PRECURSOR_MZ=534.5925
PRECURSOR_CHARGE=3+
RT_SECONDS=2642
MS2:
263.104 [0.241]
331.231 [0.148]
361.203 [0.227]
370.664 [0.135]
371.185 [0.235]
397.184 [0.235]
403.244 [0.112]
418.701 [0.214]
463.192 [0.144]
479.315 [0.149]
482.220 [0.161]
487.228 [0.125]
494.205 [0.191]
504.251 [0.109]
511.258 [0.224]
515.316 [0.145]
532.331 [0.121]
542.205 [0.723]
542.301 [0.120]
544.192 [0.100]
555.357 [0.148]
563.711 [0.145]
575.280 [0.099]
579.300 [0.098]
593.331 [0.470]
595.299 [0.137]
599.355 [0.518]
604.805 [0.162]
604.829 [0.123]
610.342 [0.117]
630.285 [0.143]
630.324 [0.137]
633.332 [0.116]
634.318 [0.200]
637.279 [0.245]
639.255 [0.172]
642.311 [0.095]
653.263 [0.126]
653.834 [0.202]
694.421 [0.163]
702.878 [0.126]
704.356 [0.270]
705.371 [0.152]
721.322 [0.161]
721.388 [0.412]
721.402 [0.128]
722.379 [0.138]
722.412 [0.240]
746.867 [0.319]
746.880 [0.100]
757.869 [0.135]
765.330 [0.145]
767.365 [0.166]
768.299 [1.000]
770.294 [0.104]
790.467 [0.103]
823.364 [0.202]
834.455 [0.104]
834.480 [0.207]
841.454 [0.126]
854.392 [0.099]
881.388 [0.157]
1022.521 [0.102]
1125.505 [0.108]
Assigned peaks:
  331.231 y3
  593.331 y5
  721.388 y6
  361.203 y6(2+)
  834.480 y7
  757.869 y13(2+)
  542.205 b5
  639.255 b6
  768.299 b7
  881.388 b8
  704.356 y6-17
  579.300 y10-18(2+)
First choice: SAMHDPEIQDFLAK (prob. 0.99)
PTMs: none
Chemical formula: C70H108N18O23S
Theoretical neutral mass: 1600.7555 Da
Mass error: +0.1 ppm
Intensity explained: 33%
Backbone bonds with an ion: 7 of 13
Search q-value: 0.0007
Measured neutral mass: 1600.756 Da
Stretches of unproven order: A2-D5, D10-F11, L12-K14

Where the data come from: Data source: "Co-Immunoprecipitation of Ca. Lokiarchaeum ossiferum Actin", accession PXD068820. Taxonomy: Candidatus Lokiarchaeum ossiferum. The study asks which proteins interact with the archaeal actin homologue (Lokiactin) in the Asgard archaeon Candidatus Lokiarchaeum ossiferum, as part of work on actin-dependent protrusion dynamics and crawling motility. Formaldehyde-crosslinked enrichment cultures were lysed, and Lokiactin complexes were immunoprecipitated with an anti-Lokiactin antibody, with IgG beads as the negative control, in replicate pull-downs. The sample: material: formaldehyde-crosslinked cell lysate; treatment: IgG beads (control); extract: immunoprecipitation, on-bead digest. The proteins underwent trypsin digestion. Data acquired on timsTOF HT.